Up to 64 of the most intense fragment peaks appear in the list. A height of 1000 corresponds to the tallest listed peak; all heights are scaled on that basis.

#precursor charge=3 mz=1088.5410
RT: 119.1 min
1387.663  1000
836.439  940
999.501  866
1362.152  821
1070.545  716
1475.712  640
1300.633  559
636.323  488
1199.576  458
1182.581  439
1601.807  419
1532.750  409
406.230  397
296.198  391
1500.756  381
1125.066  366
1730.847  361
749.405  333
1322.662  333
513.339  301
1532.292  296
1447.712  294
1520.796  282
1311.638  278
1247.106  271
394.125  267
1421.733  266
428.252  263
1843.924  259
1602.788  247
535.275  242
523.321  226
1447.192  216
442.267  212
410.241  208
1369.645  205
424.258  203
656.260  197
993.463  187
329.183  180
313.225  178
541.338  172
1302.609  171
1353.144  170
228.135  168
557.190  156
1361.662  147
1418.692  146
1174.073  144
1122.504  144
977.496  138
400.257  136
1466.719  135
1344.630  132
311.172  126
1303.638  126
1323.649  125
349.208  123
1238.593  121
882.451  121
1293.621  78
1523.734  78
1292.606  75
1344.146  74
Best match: VTLGGITEEN(deam)GGYKIETLSTEAYSLTEGTTK
ID confidence: confident, 99%
Intensity explained: 76%; Backbone bonds with an ion: 24 of 30; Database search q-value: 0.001; Neutral mass: 3262.601 Da; Order taken from the database: V1-L3, G11-Y13, T29-K31
Marked peaks:
ion	m/z
int LGG	228.135
b3-H2O	296.198
int TLGG	329.183
y3	349.208
a5	400.257
y4	406.230
b5-H2O	410.241
b5	428.252
a6	513.339
b6-H2O	523.321
y5	535.275
b6	541.338
y6	636.323
y7	749.405
y8	836.439
b17++	882.451
y18-H2O++	977.496
y9	999.501
y10	1070.545
y21++	1125.066
y22-NH3++	1174.073
y22++	1182.581
y11	1199.576
y23-NH3++	1238.593
y23++	1247.106
b13	1292.606
y12	1300.633
y24-H2O++	1302.609
y24++	1311.638
y25-H2O++	1353.144
y25++	1362.152
y13-H2O	1369.645
y13	1387.663
y26++	1418.692
y27++	1447.192
y28-H2O++	1466.719
y28++	1475.712
y14	1500.756
y29-NH3++	1523.734
y15	1601.807
y16	1730.847
y17	1843.924

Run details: The sample was digested using trypsin. The data come from Q Exactive.